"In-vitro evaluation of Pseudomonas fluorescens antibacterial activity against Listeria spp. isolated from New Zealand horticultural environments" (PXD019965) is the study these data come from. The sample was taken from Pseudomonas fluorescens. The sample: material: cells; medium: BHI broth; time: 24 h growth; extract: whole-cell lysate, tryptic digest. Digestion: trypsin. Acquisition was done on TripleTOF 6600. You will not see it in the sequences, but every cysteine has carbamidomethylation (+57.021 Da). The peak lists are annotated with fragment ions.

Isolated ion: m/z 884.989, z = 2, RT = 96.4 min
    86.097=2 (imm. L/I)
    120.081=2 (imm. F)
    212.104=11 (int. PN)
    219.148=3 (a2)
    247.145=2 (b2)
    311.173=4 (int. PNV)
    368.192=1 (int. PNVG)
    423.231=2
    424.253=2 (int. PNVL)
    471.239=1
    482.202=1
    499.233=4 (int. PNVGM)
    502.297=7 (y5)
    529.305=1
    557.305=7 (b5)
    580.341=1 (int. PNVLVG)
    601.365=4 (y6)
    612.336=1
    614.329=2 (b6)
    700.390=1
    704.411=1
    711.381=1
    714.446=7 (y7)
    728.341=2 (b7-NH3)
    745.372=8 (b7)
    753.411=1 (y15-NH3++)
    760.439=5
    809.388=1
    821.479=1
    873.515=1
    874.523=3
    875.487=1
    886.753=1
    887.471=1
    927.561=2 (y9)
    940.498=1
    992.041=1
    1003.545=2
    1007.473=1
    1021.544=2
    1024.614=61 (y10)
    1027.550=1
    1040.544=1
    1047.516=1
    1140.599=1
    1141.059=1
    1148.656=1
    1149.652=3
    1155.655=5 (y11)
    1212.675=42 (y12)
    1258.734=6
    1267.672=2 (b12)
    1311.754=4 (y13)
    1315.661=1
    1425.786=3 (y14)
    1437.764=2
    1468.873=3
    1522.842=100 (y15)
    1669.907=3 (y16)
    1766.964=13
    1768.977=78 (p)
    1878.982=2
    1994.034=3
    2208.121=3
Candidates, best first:
1) VFPNVGMPNVLVGLQGK, near certain
PTMs: none
Matched intensity: 83%